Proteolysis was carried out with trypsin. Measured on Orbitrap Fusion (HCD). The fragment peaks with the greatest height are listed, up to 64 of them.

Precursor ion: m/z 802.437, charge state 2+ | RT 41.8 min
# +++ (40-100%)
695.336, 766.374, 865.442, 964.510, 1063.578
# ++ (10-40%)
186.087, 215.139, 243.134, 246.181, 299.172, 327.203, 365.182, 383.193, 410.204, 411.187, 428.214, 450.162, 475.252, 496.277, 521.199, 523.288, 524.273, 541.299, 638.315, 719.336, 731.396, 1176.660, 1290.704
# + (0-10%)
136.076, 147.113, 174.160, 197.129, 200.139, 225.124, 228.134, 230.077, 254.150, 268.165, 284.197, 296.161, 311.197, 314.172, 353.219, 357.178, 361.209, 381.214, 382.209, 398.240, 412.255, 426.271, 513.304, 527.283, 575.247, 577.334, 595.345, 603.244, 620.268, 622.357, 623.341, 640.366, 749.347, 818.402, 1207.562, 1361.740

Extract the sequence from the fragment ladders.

Converting the precursor at m/z 802.437 (2+) to neutral mass gives 1602.859 Da.

Starting from water plus a proton (19.018), the y series reads from the C-terminus:
y1 147.113: +128.095 = K
y2 246.181: +99.068 = V
y3 361.209: +115.028 = D
y4 475.252: +114.043 = N
y5 638.315: +163.063 = Y
y6 695.336: +57.021 = G
y7 766.374: +71.038 = A
y8 865.442: +99.068 = V
y9 964.510: +99.068 = V
y10 1063.578: +99.068 = V
y11 1176.660: +113.082 = L/I
y12 1290.704: +114.044 = N
y13 1361.740: +71.036 = A
Gap from the last y ion to MH+: 242.13 = possibly E + L/I, or K + N

Start at 1.007 (a proton) and follow the b series from the N-terminus:
b2 243.134: +242.127 = possibly E + L/I, or K + N
b3 314.172: +71.038 = A
b4 428.214: +114.042 = N
b5 541.299: +113.085 = L/I
b6 640.366: +99.067 = V

So far the sequence reads {242.127}ANLVVVAGYNDVK, with masses in place of the unread parts. L = Leu or Ile.

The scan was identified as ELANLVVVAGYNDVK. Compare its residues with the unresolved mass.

Gap 242.127 -> EL (242.127)
The peptide's calculated mass is 1602.862 Da.

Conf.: 99%
What each peak is:
147.113  y1
246.181  y2
361.209  y3
475.252  y4
638.315  y5
695.336  y6
766.374  y7
865.442  y8
964.510  y9
1063.578  y10
1176.660  y11
1290.704  y12
1361.740  y13
243.134  b2
314.172  b3
428.214  b4
541.299  b5
640.366  b6
749.347  y7-NH3
225.124  b2-H2O
296.161  b3-H2O
410.204  b4-H2O
411.187  b4-NH3
523.288  b5-H2O
524.273  b5-NH3
622.357  b6-H2O
623.341  b6-NH3
215.139  a2
513.304  a5
186.087  int AN
200.139  int NL-CO
228.134  int NL
230.077  int ND
299.172  int LAN
327.203  int NLV
398.240  int ANLV
412.255  int LANL
426.271  int NLVV
450.162  int GYND
136.076  Y immonium